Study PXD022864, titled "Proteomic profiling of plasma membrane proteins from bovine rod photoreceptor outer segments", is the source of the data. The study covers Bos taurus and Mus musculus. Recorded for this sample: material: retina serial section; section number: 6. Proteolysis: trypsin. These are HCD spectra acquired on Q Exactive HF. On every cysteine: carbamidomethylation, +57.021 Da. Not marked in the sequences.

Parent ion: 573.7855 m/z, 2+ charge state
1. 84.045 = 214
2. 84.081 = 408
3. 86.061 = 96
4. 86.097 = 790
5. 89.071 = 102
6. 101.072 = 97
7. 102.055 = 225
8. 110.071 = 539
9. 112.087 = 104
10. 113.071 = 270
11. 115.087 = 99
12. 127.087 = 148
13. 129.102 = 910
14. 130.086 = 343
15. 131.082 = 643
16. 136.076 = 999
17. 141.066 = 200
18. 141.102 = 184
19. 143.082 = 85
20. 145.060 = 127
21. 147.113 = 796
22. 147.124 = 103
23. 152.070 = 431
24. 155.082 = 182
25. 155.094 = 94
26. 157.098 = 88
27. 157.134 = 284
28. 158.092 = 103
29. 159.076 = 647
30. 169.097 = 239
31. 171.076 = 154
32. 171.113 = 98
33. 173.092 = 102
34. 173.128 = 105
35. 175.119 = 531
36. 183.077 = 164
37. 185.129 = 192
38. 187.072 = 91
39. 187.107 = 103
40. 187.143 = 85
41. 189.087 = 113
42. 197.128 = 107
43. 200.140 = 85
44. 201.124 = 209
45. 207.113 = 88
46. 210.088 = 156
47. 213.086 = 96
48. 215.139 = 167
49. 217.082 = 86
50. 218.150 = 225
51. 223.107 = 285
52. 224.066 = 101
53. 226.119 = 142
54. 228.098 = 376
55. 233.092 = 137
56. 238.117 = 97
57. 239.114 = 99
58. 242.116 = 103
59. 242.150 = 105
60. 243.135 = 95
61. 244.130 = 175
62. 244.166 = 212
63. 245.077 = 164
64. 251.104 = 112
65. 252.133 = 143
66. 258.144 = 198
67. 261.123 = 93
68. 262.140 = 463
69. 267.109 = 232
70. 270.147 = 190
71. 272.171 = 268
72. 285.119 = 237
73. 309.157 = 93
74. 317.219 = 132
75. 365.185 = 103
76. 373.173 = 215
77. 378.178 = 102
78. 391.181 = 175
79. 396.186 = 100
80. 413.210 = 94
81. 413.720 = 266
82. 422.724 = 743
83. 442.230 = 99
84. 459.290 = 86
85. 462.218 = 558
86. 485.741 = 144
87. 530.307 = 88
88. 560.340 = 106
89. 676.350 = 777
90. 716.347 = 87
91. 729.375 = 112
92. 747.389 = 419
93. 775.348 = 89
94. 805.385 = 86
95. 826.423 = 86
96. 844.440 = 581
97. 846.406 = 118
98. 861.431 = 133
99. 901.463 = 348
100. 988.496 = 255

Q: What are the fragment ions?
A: 129.102 = y1-H2O, 147.113 = y1, 86.097 = imm(L/I), 676.350 = y6, 422.724 = y8++, 159.076 = b2, 131.082 = a2, 844.440 = y8, 462.218 = y4, 262.140 = y2, 747.389 = y7, 84.081 = imm(K-NH3), 228.098 = b3-H2O, 901.463 = y9, 130.086 = y1-NH3, 157.134 = internal LA-CO, 413.720 = y8-H2O++, 988.496 = y10, 169.097 = internal PA, 285.119 = b4-H2O, 102.055 = imm(E), 373.173 = y3-H2O, 84.045 = imm(E-H2O), 141.066 = b2-H2O, 185.129 = internal LA, 270.147 = internal PAT, 141.102 = internal PA-CO, 155.082 = internal GP, 244.130 = y2-H2O, 391.181 = y3, 215.139 = internal TL, 245.077 = internal ED, 171.076 = internal TS-H2O, 127.087 = internal GP-CO, 485.741 = y10-H2O++, 252.133 = internal PAT-H2O, 226.119 = internal GPA, 145.060 = internal SG, 189.087 = internal TS, 729.375 = y7-H2O, 197.128 = internal TL-H2O, 242.116 = internal SGP, 173.092 = internal AT, 442.230 = y9-H2O++, 826.423 = y8-H2O, 217.082 = internal ED-CO, 187.143 = internal TL-CO

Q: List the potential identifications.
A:
* GTSGPATLAEDK 0.99

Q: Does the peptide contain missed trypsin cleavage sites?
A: No missed cleavages.